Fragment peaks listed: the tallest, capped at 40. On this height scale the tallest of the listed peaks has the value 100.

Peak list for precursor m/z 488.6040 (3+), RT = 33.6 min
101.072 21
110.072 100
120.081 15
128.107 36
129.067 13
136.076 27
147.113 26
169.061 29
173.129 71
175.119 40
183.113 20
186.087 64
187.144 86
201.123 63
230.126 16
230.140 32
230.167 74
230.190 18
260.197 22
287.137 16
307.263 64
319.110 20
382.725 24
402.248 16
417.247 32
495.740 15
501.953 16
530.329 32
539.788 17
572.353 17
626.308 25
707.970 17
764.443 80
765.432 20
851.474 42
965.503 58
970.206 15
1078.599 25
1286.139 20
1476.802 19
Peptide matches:
1. VTGQLNSPHILER [99%]
Elemental formula: C63H106N20O20; Monoisotopic mass: 1462.7892 Da; Intensity explained: 46%; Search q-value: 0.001; Protein match: Putative secreted protein (A0A131Y8X2); Protein's organism: Ixodes ricinus; Neutral mass: 1462.790 Da; Stretches of unproven order: V1-T2, G3-Q4, L5-N6, P8-H9, L11-E12
Explained peaks:
101.072 21 imm(Q)
110.072 100 imm(H)
120.081 15 unassigned
128.107 36 unassigned
129.067 13 unassigned
136.076 27 unassigned
147.113 26 unassigned
169.061 29 unassigned
173.129 71 a2
175.119 40 y1
183.113 20 b2-H2O
186.087 64 int. GQ
187.144 86 unassigned
201.123 63 b2
230.126 16 unassigned
230.140 32 unassigned
230.167 74 unassigned
230.190 18 unassigned
260.197 22 unassigned
287.137 16 y2-NH3
307.263 64 unassigned
319.110 20 unassigned
382.725 24 y6(2+)
402.248 16 unassigned
417.247 32 y3
495.740 15 unassigned
501.953 16 unassigned
530.329 32 y4
539.788 17 unassigned
572.353 17 unassigned
626.308 25 unassigned
707.970 17 unassigned
764.443 80 y6
765.432 20 unassigned
851.474 42 y7
965.503 58 unassigned
970.206 15 unassigned
1078.599 25 y9
1286.139 20 unassigned
1476.802 19 unassigned

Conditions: Organism: Ixodes ricinus. The study asks whether mouse blood proteins taken up by Ixodes ricinus larvae persist through moulting into nymphs and during later starvation, which is relevant to alpha-Gal sensitisation by ticks. Larvae were fed on mice and moulted into nymphs, and pooled nymphs were analysed at 0, 10 and 20 weeks of starvation. Unfed larvae served as the negative control. Recorded for this sample: material: whole tick protein extract (pooled ticks). Peptides were produced with trypsin as the protease. Precursors were fragmented using HCD; instrument: Q Exactive HF.